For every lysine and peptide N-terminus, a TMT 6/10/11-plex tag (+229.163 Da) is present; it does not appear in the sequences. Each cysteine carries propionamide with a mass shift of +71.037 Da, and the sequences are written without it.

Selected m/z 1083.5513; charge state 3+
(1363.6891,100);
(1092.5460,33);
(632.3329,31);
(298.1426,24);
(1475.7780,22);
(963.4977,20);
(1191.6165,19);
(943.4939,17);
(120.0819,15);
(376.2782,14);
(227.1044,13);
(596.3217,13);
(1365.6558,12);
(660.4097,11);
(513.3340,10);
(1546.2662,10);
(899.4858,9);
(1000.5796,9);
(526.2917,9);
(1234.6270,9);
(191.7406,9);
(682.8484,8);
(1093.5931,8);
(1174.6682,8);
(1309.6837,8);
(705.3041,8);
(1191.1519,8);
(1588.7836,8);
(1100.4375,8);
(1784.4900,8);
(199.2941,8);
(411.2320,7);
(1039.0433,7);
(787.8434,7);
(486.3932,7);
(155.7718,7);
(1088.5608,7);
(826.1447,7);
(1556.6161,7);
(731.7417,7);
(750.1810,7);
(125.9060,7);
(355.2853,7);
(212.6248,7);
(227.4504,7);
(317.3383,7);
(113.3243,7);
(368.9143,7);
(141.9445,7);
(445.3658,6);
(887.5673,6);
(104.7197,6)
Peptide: ICDPGLTSFEPEALGNLVEGMDFHK
Confidence: good, 90%
Modifications: only the fixed ones | Theoretical neutral mass: 3247.6299 Da | Mass error: +0.7 ppm | Matched intensity: 55% | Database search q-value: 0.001 | Protein: Calcium/calmodulin-dependent protein kinase type II subunit gamma (Camk2g, Q923T9) | Species: Mus musculus | Measured neutral mass: 3247.632 Da | Order not shown by the fragments: I1-D3, P4-L6, T7-F9, P11-L14, G15-L17, G20-D22
Identified fragments:
- immonium F, 120.08
- internal EP, 227.10
- internal PEA, 298.14
- y1, 376.28
- y2, 513.33
- b3, 632.33
- y3, 660.41
- b6, 899.49
- y15++, 943.49
- y6, 963.50
- y7, 1092.55
- y8, 1191.62
- b9, 1234.63
- b10, 1363.69
- y11, 1475.78

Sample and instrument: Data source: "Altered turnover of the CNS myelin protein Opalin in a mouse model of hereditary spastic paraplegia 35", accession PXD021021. Organism: Mus musculus. The proteins underwent trypsin digestion. MS used: LTQ Orbitrap Velos. Peaks come from MaxQuant's processed lists, in which most multiply charged fragments are given as 1+.